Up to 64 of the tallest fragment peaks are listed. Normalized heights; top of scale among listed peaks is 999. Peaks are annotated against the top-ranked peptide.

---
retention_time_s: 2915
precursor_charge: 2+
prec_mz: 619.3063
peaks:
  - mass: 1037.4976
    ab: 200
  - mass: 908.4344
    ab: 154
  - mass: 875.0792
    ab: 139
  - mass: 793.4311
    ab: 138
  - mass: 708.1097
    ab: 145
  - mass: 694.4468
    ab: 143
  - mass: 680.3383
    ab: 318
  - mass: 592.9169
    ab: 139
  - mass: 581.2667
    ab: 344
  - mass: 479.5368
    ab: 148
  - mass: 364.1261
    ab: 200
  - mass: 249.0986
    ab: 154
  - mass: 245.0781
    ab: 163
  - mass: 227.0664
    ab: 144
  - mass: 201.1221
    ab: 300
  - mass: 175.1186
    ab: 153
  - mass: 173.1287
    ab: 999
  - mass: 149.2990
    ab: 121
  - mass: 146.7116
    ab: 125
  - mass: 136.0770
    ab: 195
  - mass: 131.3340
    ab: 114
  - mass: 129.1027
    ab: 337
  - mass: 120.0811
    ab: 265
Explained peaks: 136.0770 immonium Y | 173.1287 a2 | 175.1186 y1 | 201.1221 b2 | 227.0664 int ED-H2O | 245.0781 int ED | 581.2667 y4 | 680.3383 y5 | 793.4311 y6 | 908.4344 y7 | 1037.4976 y8
Peptide: SLEDLVEYNR, 99%
Modified residues: none
Calculated monoisotopic mass: 1236.5986 Da
Precursor error: -0.5 ppm
Bond coverage: 6 of 9
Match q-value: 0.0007
Order taken from the database: S1-L2, E7-N9

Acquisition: Experimental condition: material: conidial surface peptides (trypsin shaving); medium: potato dextrose agar. For digestion, trypsin was used. The spectra were recorded on Q Exactive HF.